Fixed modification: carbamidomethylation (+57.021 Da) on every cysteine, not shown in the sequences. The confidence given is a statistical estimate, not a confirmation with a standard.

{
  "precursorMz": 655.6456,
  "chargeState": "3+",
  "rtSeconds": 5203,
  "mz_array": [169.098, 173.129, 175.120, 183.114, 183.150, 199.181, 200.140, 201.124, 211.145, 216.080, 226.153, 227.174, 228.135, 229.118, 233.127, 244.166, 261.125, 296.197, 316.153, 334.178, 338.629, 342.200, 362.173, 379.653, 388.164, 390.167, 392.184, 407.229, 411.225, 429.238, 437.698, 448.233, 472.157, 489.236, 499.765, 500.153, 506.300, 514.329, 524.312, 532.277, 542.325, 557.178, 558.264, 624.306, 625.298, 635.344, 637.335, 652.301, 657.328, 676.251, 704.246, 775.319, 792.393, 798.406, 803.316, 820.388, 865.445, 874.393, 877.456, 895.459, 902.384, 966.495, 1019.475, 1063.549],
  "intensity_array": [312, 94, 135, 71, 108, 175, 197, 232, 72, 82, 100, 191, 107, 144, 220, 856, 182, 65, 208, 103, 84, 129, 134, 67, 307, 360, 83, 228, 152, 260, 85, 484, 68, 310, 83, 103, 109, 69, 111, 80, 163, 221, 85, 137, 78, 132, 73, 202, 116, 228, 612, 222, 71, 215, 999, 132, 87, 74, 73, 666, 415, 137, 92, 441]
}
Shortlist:
* SDCHGFVVPAPYEVYPK [very strong]
PTMs: only the fixed ones | Mass error: +0.6 ppm | Bond coverage: 12 of 16 | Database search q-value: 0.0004 | Protein's organism: Bombyx mori
Ions assigned:
m/z 803.316: b7
m/z 244.166: y2
m/z 895.459: y7
m/z 704.246: b6
m/z 448.233: y7++
m/z 1063.549: y9
m/z 902.384: b8
m/z 390.167: internal PYE
m/z 169.098: internal PA
m/z 489.236: internal PYEV
m/z 201.124: internal EV-CO
m/z 676.251: a6
m/z 407.229: y3
m/z 775.319: a7
m/z 557.178: b5
m/z 233.127: internal PY-CO
m/z 798.406: y6
m/z 652.301: internal PYEVY
m/z 261.125: internal PY
m/z 229.118: internal EV
m/z 966.495: y8
m/z 635.344: y5
m/z 657.328: internal PAPYEV
m/z 506.300: y4
m/z 500.153: b4
m/z 226.153: y2-H2O
m/z 392.184: internal YEV
m/z 532.277: y9++
m/z 874.393: a8
m/z 877.456: y7-H2O
m/z 296.197: internal VVP

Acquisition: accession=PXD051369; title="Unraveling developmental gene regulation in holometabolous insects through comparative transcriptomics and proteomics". The sample comes from Bombyx mori. Sample conditions: material: whole animal; time: pupa, day 3 post-pupation; stage: pupa. The proteins had been digested by trypsin. Tandem mass spectra were obtained on Orbitrap Exploris 480 by means of HCD fragmentation.